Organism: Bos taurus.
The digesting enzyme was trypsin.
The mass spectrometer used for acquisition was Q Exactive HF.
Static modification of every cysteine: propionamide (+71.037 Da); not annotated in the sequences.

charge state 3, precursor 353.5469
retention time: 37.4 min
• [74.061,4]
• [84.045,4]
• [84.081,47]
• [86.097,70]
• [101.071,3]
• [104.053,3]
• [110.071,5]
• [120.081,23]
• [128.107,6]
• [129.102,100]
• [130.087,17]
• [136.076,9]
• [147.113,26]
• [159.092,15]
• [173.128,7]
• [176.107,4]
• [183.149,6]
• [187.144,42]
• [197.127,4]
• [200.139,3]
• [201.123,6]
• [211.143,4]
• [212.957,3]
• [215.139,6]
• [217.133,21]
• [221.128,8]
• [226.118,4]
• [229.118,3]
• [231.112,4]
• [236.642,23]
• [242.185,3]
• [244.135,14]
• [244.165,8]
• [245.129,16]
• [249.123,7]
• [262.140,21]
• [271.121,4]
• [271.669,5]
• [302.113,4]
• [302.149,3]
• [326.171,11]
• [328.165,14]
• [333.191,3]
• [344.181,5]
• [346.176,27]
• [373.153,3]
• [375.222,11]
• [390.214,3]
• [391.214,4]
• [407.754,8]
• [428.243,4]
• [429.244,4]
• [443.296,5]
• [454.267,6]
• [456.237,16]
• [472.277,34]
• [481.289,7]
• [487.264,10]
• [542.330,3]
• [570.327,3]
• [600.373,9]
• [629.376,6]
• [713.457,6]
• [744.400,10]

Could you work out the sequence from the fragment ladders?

The precursor, m/z 353.5469 with charge state 3+, has neutral mass 1057.619 Da.

y ions read from the C-terminal end; the starting point is water plus a proton (19.018):
y1 147.113: +128.095 = K
y2 262.140: +115.027 = D
y3 375.222: +113.082 = L/I
y4 472.277: +97.055 = P
y5 600.373: +128.096 = K
y6 713.457: +113.084 = L/I
The whole peptide (MH+) lies 345.17 above the last y ion, matching a gap, not read here

We read the b series from the N-terminus, starting from a proton (1.007):
b2 245.129: +244.122 = a mass that would fit F + P, or L/I + M
b3 346.176: +101.047 = T

The steps fix [244.122]TLKPLDK, where a mass stands for residues that they leave open. L stands for leucine or isoleucine, which have the same mass.

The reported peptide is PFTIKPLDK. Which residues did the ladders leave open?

244.122 Da is PF, whose residues add up to 244.121.
Its calculated mass is 1057.617 Da, and the precursor gives 1057.619.

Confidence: near certain
Peak labels:
y1 147.113
y1²⁺ 74.061
y2 262.140
y3 375.222
y4 472.277
y4²⁺ 236.642
y5 600.373
y6 713.457
y7²⁺ 407.754
y8²⁺ 481.289
b2 245.129
b3 346.176
y1-H2O 129.102
y1-NH3 130.087
y4-H2O 454.267
b3-H2O 328.165
b5-NH3 570.327
a2 217.133
internal-PL-CO 183.149
internal-TI-CO 187.144
internal-TI-H2O 197.127
internal-LD-CO 201.123
internal-PL 211.143
internal-TI 215.139
internal-FT-CO 221.128
internal-LD 229.118
internal-FT-H2O 231.112
internal-IK 242.185
internal-FT 249.123
internal-PLD 326.171
Imm-K-NH3 84.081
Imm-L/I 86.097
Imm-F 120.081